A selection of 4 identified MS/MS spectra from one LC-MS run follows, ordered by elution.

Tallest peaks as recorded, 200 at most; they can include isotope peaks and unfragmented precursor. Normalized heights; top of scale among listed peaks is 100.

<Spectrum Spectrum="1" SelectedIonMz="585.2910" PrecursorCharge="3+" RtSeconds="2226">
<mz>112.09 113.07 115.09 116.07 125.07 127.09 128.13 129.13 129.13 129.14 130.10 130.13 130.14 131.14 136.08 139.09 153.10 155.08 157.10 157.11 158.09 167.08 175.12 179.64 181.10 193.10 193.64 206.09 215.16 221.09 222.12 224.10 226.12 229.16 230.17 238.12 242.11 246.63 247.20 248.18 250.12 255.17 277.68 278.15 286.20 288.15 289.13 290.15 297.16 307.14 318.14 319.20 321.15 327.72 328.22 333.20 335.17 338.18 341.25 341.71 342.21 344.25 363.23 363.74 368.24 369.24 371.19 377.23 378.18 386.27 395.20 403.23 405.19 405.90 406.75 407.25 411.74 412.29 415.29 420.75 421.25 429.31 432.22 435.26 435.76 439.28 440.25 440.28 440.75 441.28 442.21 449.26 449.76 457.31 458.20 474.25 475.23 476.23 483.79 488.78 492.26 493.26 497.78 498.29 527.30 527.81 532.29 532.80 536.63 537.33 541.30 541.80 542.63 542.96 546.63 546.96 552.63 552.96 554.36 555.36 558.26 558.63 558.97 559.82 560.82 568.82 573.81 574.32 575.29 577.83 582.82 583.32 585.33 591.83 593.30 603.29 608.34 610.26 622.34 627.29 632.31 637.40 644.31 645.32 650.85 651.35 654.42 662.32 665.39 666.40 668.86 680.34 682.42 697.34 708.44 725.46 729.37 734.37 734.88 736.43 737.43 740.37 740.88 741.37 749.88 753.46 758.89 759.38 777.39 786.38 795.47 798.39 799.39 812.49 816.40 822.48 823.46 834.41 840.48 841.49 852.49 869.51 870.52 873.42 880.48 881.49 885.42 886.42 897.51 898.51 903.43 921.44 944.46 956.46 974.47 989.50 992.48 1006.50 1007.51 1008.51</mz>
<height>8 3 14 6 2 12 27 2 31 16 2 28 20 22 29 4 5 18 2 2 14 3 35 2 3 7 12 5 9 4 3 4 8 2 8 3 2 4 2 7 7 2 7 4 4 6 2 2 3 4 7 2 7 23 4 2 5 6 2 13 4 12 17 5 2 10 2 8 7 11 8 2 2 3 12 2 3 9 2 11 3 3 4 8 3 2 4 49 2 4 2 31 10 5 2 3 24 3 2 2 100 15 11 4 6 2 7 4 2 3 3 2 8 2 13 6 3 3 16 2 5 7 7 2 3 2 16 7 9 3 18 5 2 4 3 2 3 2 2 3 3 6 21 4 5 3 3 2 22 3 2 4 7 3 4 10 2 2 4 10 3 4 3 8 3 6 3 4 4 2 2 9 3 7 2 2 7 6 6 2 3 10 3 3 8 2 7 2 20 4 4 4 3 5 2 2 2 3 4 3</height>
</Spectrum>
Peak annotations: 175.12 = y1 +R; 338.18 = y2 +Y; 395.20 = y3 +G; 492.26 = y4 +P; 246.63 = y4^2+; 386.27 = b1 +[TMT6plex]-R; 193.64 = b1^2+; 457.31 = b2 +A; 229.16 = b2^2+; 554.36 = b3 +P; 277.68 = b3^2+; 682.42 = b4 +Q; 341.71 = b4^2+; 753.46 = b5 +A; 377.23 = b5^2+; 840.48 = b6 +S; 420.75 = b6^2+; 897.51 = b7 +G; 449.26 = b7^2+; 497.78 = b8^2+ +P; 541.30 = b9^2+ +S; 680.34 = b11^2+ +T[Phospho]P; 157.11 = y1-18; 158.09 = y1-17; 321.15 = y2-17; 378.18 = y3-17; 474.25 = y4-18; 475.23 = y4-17; 238.12 = y4-17^2+; 575.29 = y5-98; 288.15 = y5-98^2+; 662.32 = y6-98; 759.38 = y7-98; 816.40 = y8-98; 903.43 = y9-98; 974.47 = y10-98; 440.28 = b2-17; 537.33 = b3-17; 665.39 = b4-17; 333.20 = b4-17^2+; 736.43 = b5-17; 822.48 = b6-18; 823.46 = b6-17; 411.74 = b6-18^2+; 880.48 = b7-17; 440.25 = b7-18^2+; 488.78 = b8-18^2+; 532.29 = b9-18^2+; 582.82 = b10-98^2+; 429.31 = a2; 654.42 = a4; 725.46 = a5; 812.49 = a6; 869.51 = a7; 552.63 = precursor-98^3+; 127.09 = internal GP-28; 155.08 = internal GP; 193.10 = internal GY-28; 221.09 = internal GY; 224.10 = internal SGP-18; 226.12 = internal PQ; 242.11 = internal SGP; 297.16 = internal APQ; 318.14 = internal PGY; 112.09 = R-17 immonium; 136.08 = Y immonium; 230.17 = intact tag; 128.13 = tag reporter; 129.13 = tag reporter; 129.13 = tag reporter; 129.14 = tag reporter; 130.13 = tag reporter; 130.14 = tag reporter; 131.14 = tag reporter; 342.21 = b4^2+ 13C; 421.25 = b6^2+ 13C; 440.75 = b7-18^2+ 13C; 441.28 = b2-17 13C; 449.76 = b7^2+ 13C; 476.23 = y4-17 13C; 493.26 = y4 13C; 498.29 = b8^2+ 13C; 532.80 = b9-18^2+ 13C; 541.80 = b9^2+ 13C; 555.36 = b3 13C; 583.32 = b10-98^2+ 13C; 666.40 = b4-17 13C; 737.43 = b5-17 13C; 841.49 = b6 13C; 870.52 = a7 13C; 881.49 = b7-17 13C; 898.51 = b7 13C
Possible identities:
- [TMT6plex]-RAPQASGPST[Phospho]PGYR (0.95)
Cleavages seen: 13 of 13; Taxon: Homo sapiens; Observed mass: 1752.851 Da

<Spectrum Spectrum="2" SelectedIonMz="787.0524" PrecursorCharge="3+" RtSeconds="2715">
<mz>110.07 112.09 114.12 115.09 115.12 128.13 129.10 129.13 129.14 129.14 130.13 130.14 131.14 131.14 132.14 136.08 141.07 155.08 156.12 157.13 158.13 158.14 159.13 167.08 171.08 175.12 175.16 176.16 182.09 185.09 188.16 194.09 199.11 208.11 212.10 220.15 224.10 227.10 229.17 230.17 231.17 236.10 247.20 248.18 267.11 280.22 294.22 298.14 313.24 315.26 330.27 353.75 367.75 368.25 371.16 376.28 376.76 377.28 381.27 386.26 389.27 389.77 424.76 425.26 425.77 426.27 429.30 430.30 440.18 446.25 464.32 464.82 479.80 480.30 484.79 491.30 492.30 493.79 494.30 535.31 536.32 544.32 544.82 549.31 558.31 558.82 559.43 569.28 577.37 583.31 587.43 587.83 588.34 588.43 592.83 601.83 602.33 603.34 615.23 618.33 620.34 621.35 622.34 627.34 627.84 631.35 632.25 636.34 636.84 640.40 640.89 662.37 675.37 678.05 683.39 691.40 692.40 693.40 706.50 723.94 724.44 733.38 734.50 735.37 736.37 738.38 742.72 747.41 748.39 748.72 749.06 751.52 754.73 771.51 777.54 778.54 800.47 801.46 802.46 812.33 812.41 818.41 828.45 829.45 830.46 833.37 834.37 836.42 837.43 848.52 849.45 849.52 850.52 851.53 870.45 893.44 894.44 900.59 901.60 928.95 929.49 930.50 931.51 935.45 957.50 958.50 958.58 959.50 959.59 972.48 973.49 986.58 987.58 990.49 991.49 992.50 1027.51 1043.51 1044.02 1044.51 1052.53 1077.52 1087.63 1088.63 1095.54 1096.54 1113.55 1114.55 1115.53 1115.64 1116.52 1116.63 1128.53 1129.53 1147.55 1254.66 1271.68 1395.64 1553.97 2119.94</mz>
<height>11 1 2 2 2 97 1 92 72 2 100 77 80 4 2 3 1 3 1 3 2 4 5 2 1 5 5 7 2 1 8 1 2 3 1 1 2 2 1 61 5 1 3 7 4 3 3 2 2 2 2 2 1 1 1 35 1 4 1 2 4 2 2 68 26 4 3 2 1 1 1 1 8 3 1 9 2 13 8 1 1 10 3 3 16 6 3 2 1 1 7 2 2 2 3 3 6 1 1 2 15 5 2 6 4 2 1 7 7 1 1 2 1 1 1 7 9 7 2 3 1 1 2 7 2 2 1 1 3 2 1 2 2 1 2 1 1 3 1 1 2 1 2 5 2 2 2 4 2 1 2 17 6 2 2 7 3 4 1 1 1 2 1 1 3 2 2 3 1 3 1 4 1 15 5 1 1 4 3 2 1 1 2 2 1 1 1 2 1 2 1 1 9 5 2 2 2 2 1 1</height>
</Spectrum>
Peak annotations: 376.28 = y1 +K[TMT6plex]; 491.30 = y2 +D; 620.34 = y3 +E; 735.37 = y4 +D; 836.42 = y5 +T; 893.44 = y6 +G; 990.49 = y7 +P; 587.43 = b1 +[TMT6plex]-K[TMT6plex]; 294.22 = b1^2+; 734.50 = b2 +F; 367.75 = b2^2+; 849.52 = b3 +D; 425.26 = b3^2+; 986.58 = b4 +H; 493.79 = b4^2+; 558.31 = b5^2+ +E; 601.83 = b6^2+ +S; 602.33 = y3-18; 818.41 = y5-18; 972.48 = y7-18; 484.79 = b4-18^2+; 549.31 = b5-18^2+; 592.83 = b6-18^2+; 1271.68 = b7-98; 636.34 = b7-98^2+; 559.43 = a1; 706.50 = a2; 958.58 = a4; 155.08 = internal PG; 267.11 = internal HE; 371.16 = internal PGTD; 615.23 = internal PGTDED; 110.07 = H immonium; 230.17 = intact tag; 128.13 = tag reporter; 129.13 = tag reporter; 129.14 = tag reporter; 129.14 = tag reporter; 130.13 = tag reporter; 130.14 = tag reporter; 131.14 = tag reporter; 131.14 = tag reporter; 132.14 = tag reporter 13C; 231.17 = intact tag 13C; 368.25 = b2^2+ 13C; 377.28 = y1 13C; 425.77 = b3^2+ 13C; 426.27 = b3^2+ 13C2; 492.30 = y2 13C; 494.30 = b4^2+ 13C; 558.82 = b5^2+ 13C; 588.43 = b1 13C; 603.34 = y3-18 13C; 621.35 = y3 13C; 622.34 = y3 13C2; 636.84 = b7-98^2+ 13C; 736.37 = y4 13C; 837.43 = y5 13C; 850.52 = b3 13C; 851.53 = b3 13C2; 894.44 = y6 13C; 959.59 = a4 13C; 973.49 = y7-18 13C; 987.58 = b4 13C; 991.49 = y7 13C; 992.50 = y7 13C2
Possible identities:
- [TMT6plex]-K[TMT6plex]FDHESS[Phospho]PGTDEDK[TMT6plex] (0.85)
- [TMT6plex]-K[TMT6plex]FDHES[Phospho]SPGTDEDK[TMT6plex] (0.15)
Localization is not certain.
Cleavages seen: 13 of 13; Taxon: Homo sapiens; Observed mass: 2358.135 Da

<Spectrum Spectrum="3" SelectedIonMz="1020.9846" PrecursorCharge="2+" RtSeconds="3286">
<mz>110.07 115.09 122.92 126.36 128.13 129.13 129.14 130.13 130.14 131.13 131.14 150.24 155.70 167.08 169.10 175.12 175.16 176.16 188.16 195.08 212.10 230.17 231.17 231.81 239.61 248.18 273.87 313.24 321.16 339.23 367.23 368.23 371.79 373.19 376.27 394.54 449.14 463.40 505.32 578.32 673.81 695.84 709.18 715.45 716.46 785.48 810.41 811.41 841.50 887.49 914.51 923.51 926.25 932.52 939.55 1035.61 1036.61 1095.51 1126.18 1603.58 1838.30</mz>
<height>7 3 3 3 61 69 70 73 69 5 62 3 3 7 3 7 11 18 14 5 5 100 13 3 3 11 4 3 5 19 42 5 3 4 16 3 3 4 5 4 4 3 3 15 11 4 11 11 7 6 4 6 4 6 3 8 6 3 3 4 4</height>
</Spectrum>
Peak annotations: 376.27 = y1 +K[TMT6plex]; 505.32 = y2 +E; 715.45 = y4 +PI; 367.23 = b1 +[TMT6plex]-H; 578.32 = b3 +PN; 841.50 = y6-98; 1035.61 = y8-98; 810.41 = b5-98; 339.23 = a1; 110.07 = H immonium; 230.17 = intact tag; 128.13 = tag reporter; 129.13 = tag reporter; 129.14 = tag reporter; 130.13 = tag reporter; 130.14 = tag reporter; 131.13 = tag reporter; 131.14 = tag reporter; 231.17 = intact tag 13C; 368.23 = b1 13C; 716.46 = y4 13C; 811.41 = b5-98 13C; 1036.61 = y8-98 13C
Possible identities:
- [TMT6plex]-HPNYS[Phospho]PPGS[Phospho]PIEK[TMT6plex] (0.98)
Cleavages seen: 5 of 12; Taxon: Homo sapiens; Observed mass: 2039.955 Da

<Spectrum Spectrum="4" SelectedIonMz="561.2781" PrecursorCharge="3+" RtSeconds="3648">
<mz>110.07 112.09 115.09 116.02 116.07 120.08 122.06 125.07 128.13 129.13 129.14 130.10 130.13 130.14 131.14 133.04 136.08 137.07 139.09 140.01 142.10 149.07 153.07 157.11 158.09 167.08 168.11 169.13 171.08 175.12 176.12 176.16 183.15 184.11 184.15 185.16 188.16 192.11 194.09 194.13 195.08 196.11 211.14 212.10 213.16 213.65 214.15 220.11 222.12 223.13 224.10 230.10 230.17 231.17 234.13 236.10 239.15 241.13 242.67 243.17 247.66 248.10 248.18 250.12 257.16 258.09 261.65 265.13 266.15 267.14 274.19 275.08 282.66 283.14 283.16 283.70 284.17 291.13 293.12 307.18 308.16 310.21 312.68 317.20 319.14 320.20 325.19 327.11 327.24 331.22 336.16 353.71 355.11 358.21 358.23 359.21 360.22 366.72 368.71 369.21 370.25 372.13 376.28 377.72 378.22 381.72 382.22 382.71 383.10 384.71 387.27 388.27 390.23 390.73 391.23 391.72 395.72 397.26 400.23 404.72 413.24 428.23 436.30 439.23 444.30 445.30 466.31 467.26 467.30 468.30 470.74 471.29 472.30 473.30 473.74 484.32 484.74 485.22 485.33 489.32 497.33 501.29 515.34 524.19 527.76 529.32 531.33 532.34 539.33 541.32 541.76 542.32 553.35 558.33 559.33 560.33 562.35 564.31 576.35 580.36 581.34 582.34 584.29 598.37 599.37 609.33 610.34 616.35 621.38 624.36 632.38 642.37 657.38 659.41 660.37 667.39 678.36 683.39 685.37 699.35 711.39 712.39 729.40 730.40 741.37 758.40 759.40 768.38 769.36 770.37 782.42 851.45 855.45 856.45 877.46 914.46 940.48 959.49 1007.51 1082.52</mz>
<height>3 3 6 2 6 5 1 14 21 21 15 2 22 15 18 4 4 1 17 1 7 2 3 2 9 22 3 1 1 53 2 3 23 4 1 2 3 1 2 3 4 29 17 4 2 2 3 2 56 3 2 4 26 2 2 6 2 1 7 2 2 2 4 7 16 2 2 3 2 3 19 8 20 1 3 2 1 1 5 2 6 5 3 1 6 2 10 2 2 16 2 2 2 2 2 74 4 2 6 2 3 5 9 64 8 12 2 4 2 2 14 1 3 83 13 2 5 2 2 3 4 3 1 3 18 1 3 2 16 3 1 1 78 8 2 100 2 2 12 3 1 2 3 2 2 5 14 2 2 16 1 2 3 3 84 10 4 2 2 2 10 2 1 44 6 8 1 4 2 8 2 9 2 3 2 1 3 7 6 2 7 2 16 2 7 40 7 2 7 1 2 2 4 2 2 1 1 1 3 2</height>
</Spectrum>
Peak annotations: 175.12 = y1 +R; 274.19 = y2 +V; 387.27 = y3 +I; 484.32 = y4 +P; 242.67 = y4^2+; 598.37 = y5 +N; 758.40 = y6 +C[Carbamidomethyl]; 855.45 = y7 +P; 428.23 = y7^2+; 359.21 = b1 +[TMT6plex]-E; 472.30 = b2 +L; 559.33 = b3 +S; 660.37 = b4 +T; 157.11 = y1-18; 158.09 = y1-17; 257.16 = y2-17; 370.25 = y3-17; 466.31 = y4-18; 467.30 = y4-17; 581.34 = y5-17; 741.37 = y6-17; 541.32 = b3-18; 642.37 = b4-18; 729.40 = b5-98; 331.22 = a1; 444.30 = a2; 531.33 = a3; 632.38 = a4; 183.15 = internal PI-28; 184.11 = internal NP-28; 185.16 = internal IV-28; 211.14 = internal PI; 212.10 = internal NP; 213.16 = internal IV; 230.10 = internal PC[Carbamidomethyl]-28; 258.09 = internal PC[Carbamidomethyl]; 275.08 = internal C[Carbamidomethyl]N; 310.21 = internal PIV; 325.19 = internal NPI; 372.13 = internal PC[Carbamidomethyl]N; 485.22 = internal C[Carbamidomethyl]NPI; 112.09 = R-17 immonium; 133.04 = C(cam) immonium; 230.17 = intact tag; 128.13 = tag reporter; 129.13 = tag reporter; 129.14 = tag reporter; 130.13 = tag reporter; 130.14 = tag reporter; 131.14 = tag reporter; 176.12 = y1 13C; 184.15 = internal PI-28 13C; 231.17 = intact tag 13C; 243.17 = y4^2+ 13C; 360.22 = b1 13C; 388.27 = y3 13C; 445.30 = a2 13C; 468.30 = y4-17 13C; 473.30 = b2 13C; 485.33 = y4 13C; 532.34 = a3 13C; 542.32 = b3-18 13C; 560.33 = b3 13C; 582.34 = y5-17 13C; 599.37 = y5 13C; 730.40 = b5-98 13C; 759.40 = y6 13C; 856.45 = y7 13C
Possible identities:
- [TMT6plex]-ELSTS[Phospho]PC[Carbamidomethyl]NPIVR (0.85)
- [TMT6plex]-ELST[Phospho]SPC[Carbamidomethyl]NPIVR (0.10)
Localization is not certain.
Cleavages seen: 11 of 11; Taxon: Homo sapiens; Observed mass: 1680.812 Da

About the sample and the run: This sample is of Homo sapiens origin. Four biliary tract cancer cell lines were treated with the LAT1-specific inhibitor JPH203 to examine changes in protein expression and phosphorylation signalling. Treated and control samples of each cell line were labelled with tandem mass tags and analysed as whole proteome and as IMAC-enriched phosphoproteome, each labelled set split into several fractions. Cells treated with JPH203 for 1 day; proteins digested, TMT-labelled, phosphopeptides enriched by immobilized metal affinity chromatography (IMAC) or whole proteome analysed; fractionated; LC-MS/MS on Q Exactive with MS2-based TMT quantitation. Sample details: strain: KKU-213; material: biliary tract cancer cells; extract: IMAC phosphopeptide enrichment. Digestion: trypsin. The instrument was Q Exactive.